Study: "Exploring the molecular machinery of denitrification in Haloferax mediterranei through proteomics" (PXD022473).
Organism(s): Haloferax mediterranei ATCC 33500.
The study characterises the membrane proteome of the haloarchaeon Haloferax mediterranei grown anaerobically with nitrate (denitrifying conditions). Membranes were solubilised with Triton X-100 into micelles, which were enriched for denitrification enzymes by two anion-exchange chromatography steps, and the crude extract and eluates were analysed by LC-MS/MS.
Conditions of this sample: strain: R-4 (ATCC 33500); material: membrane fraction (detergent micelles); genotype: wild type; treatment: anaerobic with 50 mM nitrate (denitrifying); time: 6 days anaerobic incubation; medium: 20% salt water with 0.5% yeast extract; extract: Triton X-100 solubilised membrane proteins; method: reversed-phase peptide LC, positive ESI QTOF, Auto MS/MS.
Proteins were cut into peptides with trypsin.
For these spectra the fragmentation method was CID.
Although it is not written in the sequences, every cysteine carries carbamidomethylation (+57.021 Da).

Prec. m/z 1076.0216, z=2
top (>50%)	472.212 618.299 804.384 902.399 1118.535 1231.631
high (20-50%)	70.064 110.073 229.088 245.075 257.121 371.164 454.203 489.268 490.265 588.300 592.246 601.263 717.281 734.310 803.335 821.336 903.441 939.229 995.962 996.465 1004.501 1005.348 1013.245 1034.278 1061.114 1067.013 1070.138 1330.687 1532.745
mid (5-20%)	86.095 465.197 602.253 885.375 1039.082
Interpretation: [Carbamyl]-VNNTFDSVLNTVWEDNLK
Confidence: 90%
Monoisotopic mass: 2150.0280 Da; Bond coverage: 13 of 17; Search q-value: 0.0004; Source protein: A-type ATP synthase subunit E (atpE, I3R1C8); Order taken from the database: V1-N2, D15-K18
Explained peaks: 86.095 (imm L/I) | 245.075 (internal ED) | 257.121 (b2) | 371.164 (b3) | 454.203 (b4-18) | 472.212 (b4) | 489.268 (y4) | 601.263 (b5-18) | 602.253 (b5-17) | 618.299 (y5) | 717.281 (b6-17) | 734.310 (b6) | 803.335 (b7-18) | 804.384 (y6) | 821.336 (b7) | 902.399 (b8-18) | 903.441 (y7) | 995.962 (y17-18(2+)) | 996.465 (y17-17(2+)) | 1004.501 (y8) | 1067.013 (precursor-18(2+)) | 1118.535 (y9) | 1231.631 (y10) | 1330.687 (y11) | 1532.745 (y13)